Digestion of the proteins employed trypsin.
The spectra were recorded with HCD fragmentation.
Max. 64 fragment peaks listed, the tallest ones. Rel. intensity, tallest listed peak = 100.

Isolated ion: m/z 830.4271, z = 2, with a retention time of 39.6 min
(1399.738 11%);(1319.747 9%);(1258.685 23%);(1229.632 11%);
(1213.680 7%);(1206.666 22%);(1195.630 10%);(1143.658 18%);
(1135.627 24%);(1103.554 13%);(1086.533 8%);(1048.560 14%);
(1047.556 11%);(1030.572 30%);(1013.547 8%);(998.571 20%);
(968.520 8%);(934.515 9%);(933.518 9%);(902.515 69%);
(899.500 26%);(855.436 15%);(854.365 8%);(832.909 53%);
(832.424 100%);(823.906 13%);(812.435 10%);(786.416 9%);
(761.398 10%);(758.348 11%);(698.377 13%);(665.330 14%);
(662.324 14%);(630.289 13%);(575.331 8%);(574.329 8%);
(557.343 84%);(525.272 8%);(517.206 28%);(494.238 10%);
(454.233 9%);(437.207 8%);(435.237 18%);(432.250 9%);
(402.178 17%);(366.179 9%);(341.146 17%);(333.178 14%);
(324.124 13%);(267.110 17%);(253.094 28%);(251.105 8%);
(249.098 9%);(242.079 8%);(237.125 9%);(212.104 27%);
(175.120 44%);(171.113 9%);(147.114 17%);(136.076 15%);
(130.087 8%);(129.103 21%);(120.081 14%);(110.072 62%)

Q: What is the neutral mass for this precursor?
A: 1658.840 Da, where the mass equals 2 times (m/z − 1.00728).

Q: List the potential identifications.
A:
  TYHDIQPGSIIPYR (confidence 99%)

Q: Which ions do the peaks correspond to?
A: 175.120 is y1 +R, 435.237 is y3 +PY, 902.515 is y8, 1030.572 is y9 +Q, 1143.658 is y10 +I, 1258.685 is y11 +D, 698.377 is y12++ +H, 402.178 is b3 +TYH, 517.206 is b4 +D, 630.289 is b5 +I, 758.348 is b6 +Q, 1013.547 is y9-NH3, 237.125 is a2, 366.179 is int HDI, 454.233 is int DIQP, 494.238 is int HDIQ, 110.072 is imm(H), 136.076 is imm(Y)